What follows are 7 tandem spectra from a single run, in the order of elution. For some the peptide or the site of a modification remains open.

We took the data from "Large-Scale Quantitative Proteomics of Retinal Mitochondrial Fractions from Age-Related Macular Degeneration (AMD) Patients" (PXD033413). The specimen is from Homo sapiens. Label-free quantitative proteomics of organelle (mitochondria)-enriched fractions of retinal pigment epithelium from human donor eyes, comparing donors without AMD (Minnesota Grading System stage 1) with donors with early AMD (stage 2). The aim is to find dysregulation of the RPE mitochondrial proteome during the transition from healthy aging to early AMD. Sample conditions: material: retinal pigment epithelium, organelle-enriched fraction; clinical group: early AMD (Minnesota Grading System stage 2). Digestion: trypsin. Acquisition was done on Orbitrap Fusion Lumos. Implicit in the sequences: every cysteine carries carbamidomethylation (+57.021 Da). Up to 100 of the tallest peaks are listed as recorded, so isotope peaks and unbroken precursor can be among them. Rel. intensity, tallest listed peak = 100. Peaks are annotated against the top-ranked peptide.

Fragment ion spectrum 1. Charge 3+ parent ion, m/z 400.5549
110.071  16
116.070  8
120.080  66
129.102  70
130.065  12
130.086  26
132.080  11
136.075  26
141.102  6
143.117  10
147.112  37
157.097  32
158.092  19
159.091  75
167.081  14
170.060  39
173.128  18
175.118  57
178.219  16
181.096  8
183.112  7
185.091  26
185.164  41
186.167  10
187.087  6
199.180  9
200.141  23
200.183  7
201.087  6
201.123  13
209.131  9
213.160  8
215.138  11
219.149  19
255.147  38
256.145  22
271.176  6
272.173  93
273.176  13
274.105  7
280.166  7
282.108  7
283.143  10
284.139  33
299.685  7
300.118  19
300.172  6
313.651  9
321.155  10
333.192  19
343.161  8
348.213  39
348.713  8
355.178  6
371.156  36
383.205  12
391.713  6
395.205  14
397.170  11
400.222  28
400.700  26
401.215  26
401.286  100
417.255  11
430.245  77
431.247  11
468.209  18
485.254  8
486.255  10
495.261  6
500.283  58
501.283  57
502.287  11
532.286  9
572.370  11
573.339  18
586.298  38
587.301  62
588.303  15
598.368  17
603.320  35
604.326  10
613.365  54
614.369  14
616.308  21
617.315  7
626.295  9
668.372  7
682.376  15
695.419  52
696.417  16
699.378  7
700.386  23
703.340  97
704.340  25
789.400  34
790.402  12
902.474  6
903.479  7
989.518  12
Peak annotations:
- y(1) +R, 175.118
- y(3) +NK, 417.255
- y(3)^2+, 209.131
- y(4) +D, 532.286
- y(5) +A, 603.320
- y(6) +W, 789.400
- y(6)^2+, 395.205
- y(7) +L, 902.474
- y(8) +S, 989.518
- y(8)^2+, 495.261
- b(6), 668.372
- y(1)-NH3, 158.092
- y(5)-NH3, 586.298
- y(8)-H2O^2+, 486.255
- b(3)-H2O, 280.166
- imm. W, 159.091
- y(5) 13C, 604.326
- y(6) 13C, 790.402
- y(7) 13C, 903.479
Possible identities:
1. LPSLWADNKR	99%
Precursor mass error: -2.5 ppm; Protein's organism: Homo sapiens; Measured neutral mass: 1198.643 Da; Order taken from the database: L1-P2, N8-K9

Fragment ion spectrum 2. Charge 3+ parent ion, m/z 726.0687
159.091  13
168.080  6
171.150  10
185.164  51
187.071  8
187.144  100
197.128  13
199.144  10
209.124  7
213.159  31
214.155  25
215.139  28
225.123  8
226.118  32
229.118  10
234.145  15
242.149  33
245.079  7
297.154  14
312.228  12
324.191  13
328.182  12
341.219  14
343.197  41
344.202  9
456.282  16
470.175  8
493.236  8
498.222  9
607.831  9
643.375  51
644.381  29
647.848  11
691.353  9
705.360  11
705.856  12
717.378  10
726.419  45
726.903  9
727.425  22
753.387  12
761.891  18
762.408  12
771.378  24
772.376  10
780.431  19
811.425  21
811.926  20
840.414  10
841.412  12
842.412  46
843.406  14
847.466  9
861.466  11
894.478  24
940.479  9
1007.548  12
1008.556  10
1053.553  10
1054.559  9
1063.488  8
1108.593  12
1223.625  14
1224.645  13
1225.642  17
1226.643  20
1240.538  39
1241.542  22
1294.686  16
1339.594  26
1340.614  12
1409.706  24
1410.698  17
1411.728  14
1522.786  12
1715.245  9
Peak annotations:
- y(2) +SK, 234.145
- y(6), 643.375
- y(7) +H, 780.431
- y(8) +N, 894.478
- y(9) +I, 1007.548
- y(10) +T, 1108.593
- y(11) +D, 1223.625
- y(12) +A, 1294.686
- y(12)^2+, 647.848
- y(13) +D, 1409.706
- y(13)^2+, 705.360
- y(14) +L, 1522.786
- y(14)^2+, 761.891
- y(15)^2+ +V, 811.425
- b(2) +TL, 215.139
- b(3) +Q, 343.197
- b(4) +L, 456.282
- y(14)-NH3^2+, 753.387
- b(2)-H2O, 197.128
- a(2), 187.144
- internal-VV-CO, 171.150
- internal-LV-CO, 185.164
- internal-DA, 187.071
- internal-VV, 199.144
- internal-LV, 213.159
- internal-LQ-CO, 214.155
- internal-LD, 229.118
- internal-LQ, 242.149
- internal-PAQ, 297.154
- internal-LVV, 312.228
- internal-QLV, 341.219
- b(3) 13C, 344.202
- y(6) 13C, 644.381
- y(13)^2+ 13C, 705.856
- y(15)^2+ 13C, 811.926
- y(9) 13C, 1008.556
- y(13) 13C, 1410.698
Possible identities:
1. TLQLVVLDADTINHPAQLSK	99%
Precursor mass error: -2.6 ppm; Protein's organism: Homo sapiens; Measured neutral mass: 2175.184 Da; Order taken from the database: T1-L2, P15-L18, S19-K20

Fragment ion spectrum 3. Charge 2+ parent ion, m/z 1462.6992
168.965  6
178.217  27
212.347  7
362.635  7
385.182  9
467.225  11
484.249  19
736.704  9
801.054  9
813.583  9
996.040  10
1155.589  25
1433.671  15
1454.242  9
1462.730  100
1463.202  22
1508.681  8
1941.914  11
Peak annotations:
- y(10), 1155.589
- y(12) +YD, 1433.671
- b(4), 385.182
- b(5) +V, 484.249
- b(5)-NH3, 467.225
Possible identities:
1. NGVNVISGPIFDYDYDGLHDTEDKIK	60%
2. other	40%
Measured neutral mass: 2923.384 Da

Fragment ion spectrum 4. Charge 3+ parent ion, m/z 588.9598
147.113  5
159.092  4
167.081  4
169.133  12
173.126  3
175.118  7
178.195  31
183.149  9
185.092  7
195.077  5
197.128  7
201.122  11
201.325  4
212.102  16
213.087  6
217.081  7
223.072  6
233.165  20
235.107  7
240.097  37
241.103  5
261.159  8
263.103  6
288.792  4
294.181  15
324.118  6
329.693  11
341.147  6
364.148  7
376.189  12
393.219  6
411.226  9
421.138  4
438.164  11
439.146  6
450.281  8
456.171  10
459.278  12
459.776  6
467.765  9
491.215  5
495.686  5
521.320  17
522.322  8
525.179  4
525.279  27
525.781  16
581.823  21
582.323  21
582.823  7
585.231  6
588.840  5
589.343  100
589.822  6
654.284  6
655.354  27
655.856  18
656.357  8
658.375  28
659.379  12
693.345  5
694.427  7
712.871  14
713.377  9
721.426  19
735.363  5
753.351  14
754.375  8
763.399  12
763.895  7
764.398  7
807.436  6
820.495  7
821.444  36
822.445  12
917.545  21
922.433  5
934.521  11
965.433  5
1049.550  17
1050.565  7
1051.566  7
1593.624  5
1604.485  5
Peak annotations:
- y(1) +K, 147.113
- y(3) +FR, 450.281
- y(4) +A, 521.320
- y(4)^2+, 261.159
- y(5) +H, 658.375
- y(5)^2+, 329.693
- y(6) +Y, 821.444
- y(6)^2+, 411.226
- y(7) +I, 934.521
- y(7)^2+, 467.765
- y(8) +D, 1049.550
- y(8)^2+, 525.279
- y(9)^2+ +L, 581.823
- y(10)^2+ +F, 655.354
- y(11)^2+ +D, 712.871
- y(12)^2+ +T, 763.399
- b(2) +[-17.0265]-QQ, 240.097
- b(3) +T, 341.147
- b(4) +D, 456.171
- y(12)-H2O^2+, 754.375
- b(2)-NH3, 223.072
- b(3)-NH3, 324.118
- b(4)-H2O, 438.164
- b(4)-NH3, 439.146
- b(5)-H2O, 585.231
- a(2), 212.102
- internal-TD, 217.081
- internal-DF-CO, 235.107
- internal-DF, 263.103
- internal-TDF, 364.148
- internal-DFL, 376.189
- internal-DFLD, 491.215
- b(2) 13C, 241.103
- y(4) 13C, 522.322
- y(8)^2+ 13C, 525.781
- y(9)^2+ 13C, 582.323
- y(9)^2+ 13C2, 582.823
- y(10)^2+ 13C, 655.856
- y(10)^2+ 13C2, 656.357
- y(5) 13C, 659.379
- y(11)^2+ 13C, 713.377
- y(12)^2+ 13C, 763.895
- y(12)^2+ 13C2, 764.398
- y(6) 13C, 822.445
Possible identities:
1. [-17.0265]-QQTDFLDIYHAFRK	99%
Precursor mass error: -3.1 ppm; Protein's organism: Homo sapiens; Measured neutral mass: 1763.858 Da; Order taken from the database: Q1-Q2, F12-R13

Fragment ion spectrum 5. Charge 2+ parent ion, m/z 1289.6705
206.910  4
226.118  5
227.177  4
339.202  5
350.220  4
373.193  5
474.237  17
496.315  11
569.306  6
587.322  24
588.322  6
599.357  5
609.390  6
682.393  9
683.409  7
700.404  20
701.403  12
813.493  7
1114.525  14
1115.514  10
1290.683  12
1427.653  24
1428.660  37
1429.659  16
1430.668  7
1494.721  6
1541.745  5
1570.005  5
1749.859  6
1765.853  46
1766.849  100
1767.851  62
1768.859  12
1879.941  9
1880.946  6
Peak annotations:
- y(9), 1114.525
- y(12) +PSE, 1427.653
- y(15) +PQL, 1765.853
- b(2) +IL, 227.177
- b(5) +TCV, 587.322
- b(6) +L, 700.404
- b(7) +L, 813.493
- b(5)-H2O, 569.306
- b(6)-H2O, 682.393
- internal-LPQ, 339.202
- internal-CVL, 373.193
- internal-LTCV, 474.237
- b(5) 13C, 588.322
- b(6) 13C, 701.403
- y(12) 13C, 1428.660
- y(12) 13C2, 1429.659
- y(12) 13C3, 1430.668
Possible identities:
1. ILTCVLLPQLPSEPTCQENLPR	90%
Precursor mass error: -1.2 ppm; Protein's organism: Homo sapiens; Measured neutral mass: 2577.326 Da; Order taken from the database: T3-V5, P8-L10, P11-E13, P14-R22

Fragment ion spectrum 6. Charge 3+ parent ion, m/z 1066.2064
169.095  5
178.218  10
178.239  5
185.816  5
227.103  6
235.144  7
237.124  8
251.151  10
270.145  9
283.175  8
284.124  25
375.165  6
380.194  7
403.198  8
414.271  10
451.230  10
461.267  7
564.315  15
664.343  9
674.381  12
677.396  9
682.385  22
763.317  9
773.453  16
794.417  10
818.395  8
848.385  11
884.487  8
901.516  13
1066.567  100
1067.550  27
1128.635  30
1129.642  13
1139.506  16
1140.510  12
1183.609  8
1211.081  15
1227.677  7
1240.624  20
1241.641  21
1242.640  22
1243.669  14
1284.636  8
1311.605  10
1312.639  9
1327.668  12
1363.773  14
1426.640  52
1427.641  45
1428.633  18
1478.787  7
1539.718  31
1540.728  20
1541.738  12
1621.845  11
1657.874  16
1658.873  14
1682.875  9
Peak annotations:
- y(4), 461.267
- y(6) +NV, 674.381
- y(7) +V, 773.453
- y(8) +Q, 901.516
- y(10) +NL, 1128.635
- y(11) +V, 1227.677
- y(15), 1657.874
- b(6), 664.343
- b(12), 1311.605
- b(13) +D, 1426.640
- b(14) +I, 1539.718
- y(8)-NH3, 884.487
- b(3)-H2O, 270.145
- internal-PAD, 284.124
- y(10) 13C, 1129.642
- b(13) 13C, 1427.641
- b(13) 13C2, 1428.633
- b(14) 13C, 1540.728
- b(14) 13C2, 1541.738
- y(15) 13C, 1658.873
Possible identities:
1. SSIYGRPGACYVDIPADFVNLQVNVNSIK	90%
Precursor mass error: -1.5 ppm; Protein's organism: Homo sapiens; Measured neutral mass: 3195.597 Da; Order taken from the database: S1-R6, P7-V12, P15-F18, N20-L21, N24-V25, N26-K29

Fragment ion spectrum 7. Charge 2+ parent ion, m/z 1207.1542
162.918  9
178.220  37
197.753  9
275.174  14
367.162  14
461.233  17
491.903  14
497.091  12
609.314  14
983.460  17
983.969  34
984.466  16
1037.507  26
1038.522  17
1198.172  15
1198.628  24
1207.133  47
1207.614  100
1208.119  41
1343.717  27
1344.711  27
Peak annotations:
- y(3) +AGK, 275.174
- y(5) +GE, 461.233
- y(14), 1343.717
- precursor-H2O^2+, 1198.172
- precursor-NH3^2+, 1198.628
- y(14) 13C, 1344.711
Possible identities:
1. ELSGLGSALKNPFGNAGLLLGEAGK	60%
2. other	40%
Measured neutral mass: 2412.294 Da